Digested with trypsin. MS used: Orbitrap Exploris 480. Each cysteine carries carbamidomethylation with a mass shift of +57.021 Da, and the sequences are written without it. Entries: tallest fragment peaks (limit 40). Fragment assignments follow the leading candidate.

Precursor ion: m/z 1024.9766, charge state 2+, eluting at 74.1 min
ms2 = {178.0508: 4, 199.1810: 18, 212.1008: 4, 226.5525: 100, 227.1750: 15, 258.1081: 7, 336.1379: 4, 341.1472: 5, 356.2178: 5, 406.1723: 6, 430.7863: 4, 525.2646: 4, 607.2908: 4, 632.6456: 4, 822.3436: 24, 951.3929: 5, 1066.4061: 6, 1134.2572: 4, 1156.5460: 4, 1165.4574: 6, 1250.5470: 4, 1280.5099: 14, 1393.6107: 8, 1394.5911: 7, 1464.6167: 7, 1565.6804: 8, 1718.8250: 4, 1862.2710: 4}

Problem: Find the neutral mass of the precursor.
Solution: With 1.00728 as the proton mass, (m/z − 1.00728) × 2 = 2047.939 Da.

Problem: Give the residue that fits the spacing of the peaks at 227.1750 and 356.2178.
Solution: Taking the difference yields 129.0428, in agreement with glutamate (E), residue mass 129.0426.

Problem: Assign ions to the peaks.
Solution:
y3: 406.1723
y7: 822.3436
y8: 951.3929
y9: 1066.4061
y11: 1280.5099
y12: 1393.6107
y13: 1464.6167
y14: 1565.6804
b2: 227.1750
b3: 356.2178
a2: 199.1810
internal EQ: 258.1081

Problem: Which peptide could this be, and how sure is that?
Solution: LIEQTAIDVDEPGFDHYS
Match probability: 0.99
Not ruled out: none in contention